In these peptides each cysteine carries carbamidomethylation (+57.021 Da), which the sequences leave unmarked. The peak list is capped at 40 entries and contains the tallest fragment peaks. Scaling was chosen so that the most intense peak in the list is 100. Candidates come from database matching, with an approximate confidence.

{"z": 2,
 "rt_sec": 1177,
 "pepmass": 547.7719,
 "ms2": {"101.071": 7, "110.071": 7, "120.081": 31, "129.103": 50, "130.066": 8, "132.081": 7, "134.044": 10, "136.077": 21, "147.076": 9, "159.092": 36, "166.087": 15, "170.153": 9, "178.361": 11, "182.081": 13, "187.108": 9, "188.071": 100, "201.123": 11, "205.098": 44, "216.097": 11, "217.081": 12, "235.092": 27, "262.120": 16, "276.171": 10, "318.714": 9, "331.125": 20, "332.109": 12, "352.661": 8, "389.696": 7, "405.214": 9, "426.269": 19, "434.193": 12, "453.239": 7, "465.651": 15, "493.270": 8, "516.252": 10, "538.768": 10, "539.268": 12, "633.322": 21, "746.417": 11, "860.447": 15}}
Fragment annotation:
134.044 → y1 +D
235.092 → y2 +T
276.171 → b2 +FK
405.214 → b3 +E
633.322 → b5 +LD
746.417 → b6 +I
860.447 → b7 +N
217.081 → y2-H2O
331.125 → y3-H2O
332.109 → y3-NH3
538.768 → precursor-H2O++
539.268 → precursor-NH3++
120.081 → imm. F
Candidate: FKELDINTD
ID confidence: 0.99
Close rivals: -
Modifications: none | Elemental formula: C48H75N11O18 | Theoretical neutral mass: 1093.5292 Da | Mass error: +0.1 ppm | Explained intensity: 30% | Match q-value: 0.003 | Protein match: Protein S100-A8 (S100A8, P05109) | Protein's organism: Homo sapiens | Neutral mass: 1093.529 Da | Peptide ends: one end was not made by the enzyme | Order not shown by the fragments: F1-K2, L4-D5

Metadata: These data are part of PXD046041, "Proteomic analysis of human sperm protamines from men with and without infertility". The sample was obtained from Homo sapiens. Sample conditions: material: sperm; extract: acid-extracted protamines, gel bands of protamine 1 and 2. Protein cleavage by chymotrypsin. The mass spectrometer used for acquisition was Orbitrap Fusion Lumos.